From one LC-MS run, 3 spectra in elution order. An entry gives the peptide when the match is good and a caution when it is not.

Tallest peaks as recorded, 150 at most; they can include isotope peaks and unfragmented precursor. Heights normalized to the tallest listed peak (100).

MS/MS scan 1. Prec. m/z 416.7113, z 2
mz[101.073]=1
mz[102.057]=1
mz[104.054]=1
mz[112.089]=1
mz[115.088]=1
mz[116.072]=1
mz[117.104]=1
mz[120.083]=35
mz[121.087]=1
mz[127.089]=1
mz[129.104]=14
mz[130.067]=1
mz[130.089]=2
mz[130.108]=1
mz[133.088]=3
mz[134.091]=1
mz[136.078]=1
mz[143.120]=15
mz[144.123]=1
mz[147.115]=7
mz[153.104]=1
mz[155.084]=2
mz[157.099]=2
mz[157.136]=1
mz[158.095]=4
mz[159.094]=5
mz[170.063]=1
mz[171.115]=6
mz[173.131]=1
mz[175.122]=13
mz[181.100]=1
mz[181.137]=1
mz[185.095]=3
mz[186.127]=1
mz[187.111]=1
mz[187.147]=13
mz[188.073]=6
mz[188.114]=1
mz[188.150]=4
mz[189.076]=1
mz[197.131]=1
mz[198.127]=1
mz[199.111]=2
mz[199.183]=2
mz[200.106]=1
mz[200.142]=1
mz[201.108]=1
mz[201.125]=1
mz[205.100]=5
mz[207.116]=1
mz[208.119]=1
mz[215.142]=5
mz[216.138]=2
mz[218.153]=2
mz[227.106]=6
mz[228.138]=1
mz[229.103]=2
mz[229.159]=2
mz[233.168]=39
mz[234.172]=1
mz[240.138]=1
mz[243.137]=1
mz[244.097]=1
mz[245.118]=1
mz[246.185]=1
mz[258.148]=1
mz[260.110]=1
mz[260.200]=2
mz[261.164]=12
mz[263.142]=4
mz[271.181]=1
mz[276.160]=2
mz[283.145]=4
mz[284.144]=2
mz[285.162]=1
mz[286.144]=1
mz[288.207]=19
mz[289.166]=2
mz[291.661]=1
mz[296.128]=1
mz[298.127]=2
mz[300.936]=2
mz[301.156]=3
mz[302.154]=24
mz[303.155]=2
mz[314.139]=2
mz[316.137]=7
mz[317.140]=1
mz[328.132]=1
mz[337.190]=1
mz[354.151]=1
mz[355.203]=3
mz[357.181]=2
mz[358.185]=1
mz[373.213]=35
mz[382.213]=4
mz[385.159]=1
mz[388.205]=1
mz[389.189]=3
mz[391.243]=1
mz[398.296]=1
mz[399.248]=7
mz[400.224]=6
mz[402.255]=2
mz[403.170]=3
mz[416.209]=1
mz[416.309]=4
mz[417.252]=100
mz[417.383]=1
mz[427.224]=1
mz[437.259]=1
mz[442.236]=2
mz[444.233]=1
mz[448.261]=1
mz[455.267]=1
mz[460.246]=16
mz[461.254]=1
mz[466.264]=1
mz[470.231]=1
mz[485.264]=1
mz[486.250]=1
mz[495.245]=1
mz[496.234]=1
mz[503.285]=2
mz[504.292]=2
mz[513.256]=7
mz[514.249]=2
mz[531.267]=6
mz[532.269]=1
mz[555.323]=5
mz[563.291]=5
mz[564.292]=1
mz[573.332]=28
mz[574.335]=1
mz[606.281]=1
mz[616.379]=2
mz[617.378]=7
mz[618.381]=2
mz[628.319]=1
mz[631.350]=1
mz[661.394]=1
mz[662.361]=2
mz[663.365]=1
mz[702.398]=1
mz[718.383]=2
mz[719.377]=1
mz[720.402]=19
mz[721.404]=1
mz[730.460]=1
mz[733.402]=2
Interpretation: no reliable match

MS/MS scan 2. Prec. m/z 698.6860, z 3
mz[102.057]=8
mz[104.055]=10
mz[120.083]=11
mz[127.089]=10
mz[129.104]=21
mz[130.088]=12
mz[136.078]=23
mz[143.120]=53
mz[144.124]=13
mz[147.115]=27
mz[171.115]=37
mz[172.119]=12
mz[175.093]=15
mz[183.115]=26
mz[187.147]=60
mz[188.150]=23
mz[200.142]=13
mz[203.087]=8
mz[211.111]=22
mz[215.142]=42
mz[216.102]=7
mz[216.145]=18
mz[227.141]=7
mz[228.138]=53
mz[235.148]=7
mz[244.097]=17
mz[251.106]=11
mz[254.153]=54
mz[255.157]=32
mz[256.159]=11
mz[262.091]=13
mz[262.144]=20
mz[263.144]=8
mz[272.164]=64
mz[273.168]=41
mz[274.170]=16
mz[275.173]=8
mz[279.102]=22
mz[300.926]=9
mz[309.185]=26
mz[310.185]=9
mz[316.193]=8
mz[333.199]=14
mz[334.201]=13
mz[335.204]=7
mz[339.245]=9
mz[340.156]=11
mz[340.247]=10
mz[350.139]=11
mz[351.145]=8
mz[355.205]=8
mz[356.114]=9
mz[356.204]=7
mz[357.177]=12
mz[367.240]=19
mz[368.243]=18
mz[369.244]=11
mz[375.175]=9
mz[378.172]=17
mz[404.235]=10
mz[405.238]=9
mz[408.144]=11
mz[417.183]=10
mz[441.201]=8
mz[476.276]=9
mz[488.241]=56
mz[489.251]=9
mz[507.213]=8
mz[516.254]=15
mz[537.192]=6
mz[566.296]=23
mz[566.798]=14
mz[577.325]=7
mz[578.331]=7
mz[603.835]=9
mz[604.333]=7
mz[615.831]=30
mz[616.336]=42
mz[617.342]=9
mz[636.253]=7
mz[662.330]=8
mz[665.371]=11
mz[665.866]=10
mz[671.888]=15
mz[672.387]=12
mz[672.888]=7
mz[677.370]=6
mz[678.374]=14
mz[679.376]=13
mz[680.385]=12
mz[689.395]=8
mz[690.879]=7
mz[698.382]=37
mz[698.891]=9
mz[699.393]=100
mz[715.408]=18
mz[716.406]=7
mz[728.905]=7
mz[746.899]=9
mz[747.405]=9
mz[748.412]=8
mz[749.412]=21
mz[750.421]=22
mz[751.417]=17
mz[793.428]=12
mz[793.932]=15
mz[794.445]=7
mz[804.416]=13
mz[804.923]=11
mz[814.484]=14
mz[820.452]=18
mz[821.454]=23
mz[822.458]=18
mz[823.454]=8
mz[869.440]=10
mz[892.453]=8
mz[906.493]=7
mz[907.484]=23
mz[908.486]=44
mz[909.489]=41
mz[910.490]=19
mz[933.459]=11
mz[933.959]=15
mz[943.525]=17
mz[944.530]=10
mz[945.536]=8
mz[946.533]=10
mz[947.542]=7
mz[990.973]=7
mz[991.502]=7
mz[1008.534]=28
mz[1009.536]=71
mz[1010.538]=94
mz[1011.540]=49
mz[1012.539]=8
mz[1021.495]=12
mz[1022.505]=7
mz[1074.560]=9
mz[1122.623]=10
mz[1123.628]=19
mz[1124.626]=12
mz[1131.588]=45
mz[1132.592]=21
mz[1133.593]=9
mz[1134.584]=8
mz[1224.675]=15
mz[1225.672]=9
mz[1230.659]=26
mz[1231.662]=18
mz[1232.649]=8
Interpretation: LNEEDYVVGMEVVKPEDK via the M+1 peak (confidence 99%)
PTMs: none; Elemental formula: C91H145N21O33S; Intensity explained: 28%
Assigned peaks: 102.057 [Imm-E], 104.055 [Imm-M], 129.104 [y1-H2O], 130.088 [y1-NH3], 136.078 [Imm-Y], 147.115 [y1], 200.142 [a2], 211.111 [b2-NH3], 228.138 [b2], 262.144 [y2], 340.156 [b3-NH3], 355.205 [int(KPE)], 378.172 [int(DYV)], 408.144 [int(EDY)], 417.183 [int(VGME)], 488.241 [y4], 507.213 [int(EDYV)], 537.192 [int(EEDY)], 566.296 [y10++], 566.798 [y10++ M+1], 615.831 [y11++], 616.336 [y5], 617.342 [y5 M+1], 665.371 [y12++], 665.866 [y12++ M+1], 715.408 [y6], 716.406 [y6 M+1], 746.899 [y13++], 747.405 [y13++ M+1], 804.416 [y14++], 804.923 [y14++ M+1], 814.484 [y7], 933.459 [y16++], 933.959 [y16++ M+1], 943.525 [y8], 944.530 [y8 M+1], 945.536 [y8 M+2], 1074.560 [y9], 1131.588 [y10], 1132.592 [y10 M+1], 1133.593 [y10 M+2], 1230.659 [y11], 1231.662 [y11 M+1]

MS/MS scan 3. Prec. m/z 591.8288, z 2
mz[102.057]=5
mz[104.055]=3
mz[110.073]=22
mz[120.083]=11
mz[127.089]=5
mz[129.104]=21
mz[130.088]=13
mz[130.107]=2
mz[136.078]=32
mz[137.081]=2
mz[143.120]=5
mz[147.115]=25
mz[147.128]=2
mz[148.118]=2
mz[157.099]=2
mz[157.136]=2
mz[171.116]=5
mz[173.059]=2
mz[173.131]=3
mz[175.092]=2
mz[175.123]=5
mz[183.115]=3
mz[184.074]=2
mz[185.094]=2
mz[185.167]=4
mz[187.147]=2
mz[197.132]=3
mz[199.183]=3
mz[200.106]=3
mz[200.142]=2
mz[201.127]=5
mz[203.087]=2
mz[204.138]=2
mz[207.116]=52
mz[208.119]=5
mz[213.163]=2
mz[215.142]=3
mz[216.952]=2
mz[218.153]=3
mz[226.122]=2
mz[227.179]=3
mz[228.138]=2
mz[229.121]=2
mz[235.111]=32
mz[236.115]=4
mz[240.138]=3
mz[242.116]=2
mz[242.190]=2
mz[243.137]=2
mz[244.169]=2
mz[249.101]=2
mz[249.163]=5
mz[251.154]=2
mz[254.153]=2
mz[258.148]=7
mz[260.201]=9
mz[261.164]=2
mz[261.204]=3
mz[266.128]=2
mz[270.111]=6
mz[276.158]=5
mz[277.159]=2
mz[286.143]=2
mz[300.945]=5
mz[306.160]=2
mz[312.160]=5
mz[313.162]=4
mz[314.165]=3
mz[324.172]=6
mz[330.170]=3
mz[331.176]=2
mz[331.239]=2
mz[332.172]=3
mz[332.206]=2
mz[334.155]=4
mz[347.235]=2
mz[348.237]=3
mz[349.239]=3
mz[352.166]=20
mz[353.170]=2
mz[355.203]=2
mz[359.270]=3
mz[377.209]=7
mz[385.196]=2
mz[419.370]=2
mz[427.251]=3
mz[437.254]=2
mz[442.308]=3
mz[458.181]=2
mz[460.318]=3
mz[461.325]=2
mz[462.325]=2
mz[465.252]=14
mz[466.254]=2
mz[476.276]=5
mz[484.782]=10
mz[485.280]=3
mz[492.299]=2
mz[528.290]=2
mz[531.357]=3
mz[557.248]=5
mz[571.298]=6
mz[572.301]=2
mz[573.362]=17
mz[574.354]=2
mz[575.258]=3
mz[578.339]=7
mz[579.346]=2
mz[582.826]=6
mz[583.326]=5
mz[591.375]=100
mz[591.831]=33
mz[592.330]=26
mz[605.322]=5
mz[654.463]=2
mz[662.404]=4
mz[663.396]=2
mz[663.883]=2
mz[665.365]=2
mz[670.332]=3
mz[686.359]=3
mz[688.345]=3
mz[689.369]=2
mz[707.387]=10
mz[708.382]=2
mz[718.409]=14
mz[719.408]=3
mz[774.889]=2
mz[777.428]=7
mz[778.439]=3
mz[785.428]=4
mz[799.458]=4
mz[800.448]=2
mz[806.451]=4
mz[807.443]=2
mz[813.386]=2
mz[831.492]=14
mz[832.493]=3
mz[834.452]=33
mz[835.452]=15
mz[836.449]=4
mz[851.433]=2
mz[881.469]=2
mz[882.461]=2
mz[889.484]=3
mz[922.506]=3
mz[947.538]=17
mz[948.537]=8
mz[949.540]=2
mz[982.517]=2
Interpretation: VS[+27.9949]HLIEVTEK (confidence 65%); else [+27.9949]-VSHLIEVTEK (confidence 25%)
These differ only in where the modification sits.
Assigned peaks, assuming the first: 102.057 [Imm-E], 110.073 [Imm-H], 129.104 [y1-H2O], 130.088 [y1-NH3], 130.107 [y1-H2O M+1], 147.115 [y1], 148.118 [y1 M+1], 258.148 [y2-H2O], 276.158 [y2], 277.159 [y2 M+1], 312.160 [int(EVT-H2O)], 324.172 [a3], 330.170 [int(EVT)], 334.155 [b3-H2O], 352.166 [b3], 353.170 [b3 M+1], 377.209 [y3], 437.254 [a4], 465.252 [b4], 466.254 [b4 M+1], 476.276 [y4], 484.782 [y8++], 485.280 [y8++ M+1], 578.339 [b5], 579.346 [b5 M+1], 582.826 [p-H2O++], 583.326 [p-H2O++ M+1], 591.831 [p++], 592.330 [p++ M+1], 605.322 [y5], 689.369 [b6-H2O], 707.387 [b6], 718.409 [y6], 719.408 [y6 M+1], 806.451 [b7], 831.492 [y7], 832.493 [y7 M+1], 889.484 [b8-H2O]

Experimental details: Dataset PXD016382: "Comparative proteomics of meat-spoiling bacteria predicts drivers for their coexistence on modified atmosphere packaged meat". Conditions of this sample: material: bacterial cells; medium: meat simulation medium; time: exponential growth phase. Digestion: trypsin. Acquisition details: instrument Q Exactive HF-X, fragmentation HCD.